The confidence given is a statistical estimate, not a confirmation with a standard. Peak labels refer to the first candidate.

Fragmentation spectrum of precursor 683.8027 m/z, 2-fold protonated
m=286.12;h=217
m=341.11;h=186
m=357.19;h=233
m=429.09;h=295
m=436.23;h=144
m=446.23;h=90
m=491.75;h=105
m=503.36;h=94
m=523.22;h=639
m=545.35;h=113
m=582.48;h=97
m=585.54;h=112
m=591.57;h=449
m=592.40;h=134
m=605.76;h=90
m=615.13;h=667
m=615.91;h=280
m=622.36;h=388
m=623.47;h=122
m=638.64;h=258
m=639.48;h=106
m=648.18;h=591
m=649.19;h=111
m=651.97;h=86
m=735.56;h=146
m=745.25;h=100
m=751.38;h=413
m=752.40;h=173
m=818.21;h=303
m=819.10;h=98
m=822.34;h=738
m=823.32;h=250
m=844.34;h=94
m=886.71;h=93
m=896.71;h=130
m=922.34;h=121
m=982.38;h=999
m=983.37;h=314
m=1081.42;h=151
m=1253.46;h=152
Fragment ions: 436.23 -> y3 | 523.22 -> y4 | 622.36 -> y5 | 751.38 -> y6 | 822.34 -> y7 | 982.38 -> y8 | 491.75 -> y8++ | 1081.42 -> y9 | 1253.46 -> y11 | 286.12 -> b3 | 545.35 -> b5 | 745.25 -> b7 | 844.34 -> b8 | 357.19 -> a4 | 623.47 -> y5 isotope | 752.40 -> y6 isotope | 823.32 -> y7 isotope | 983.37 -> y8 isotope
Proposed peptide: IGDVC(+57.02)AEVSC(+57.02)EK - 99%
Modified residues: carbamidomethylation on C5 and carbamidomethylation on C10; Precursor error: +0.3 ppm; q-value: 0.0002

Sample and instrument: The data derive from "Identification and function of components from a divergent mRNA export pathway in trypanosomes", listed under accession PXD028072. Source organism: Trypanosoma cruzi Dm28c. Affinity-purified proteins were run into 4–12% NuPAGE gel, silver-stained, excised and digested in-gel with trypsin; peptides were analysed by nano LC-MS/MS on C18 with an Orbitrap (data-dependent CID). Experimental condition: strain: Dm28c; genotype: wild type. The digesting enzyme was trypsin. Instrument used: LTQ Orbitrap XL ETD. Fragment tolerance: 0.5 m/z.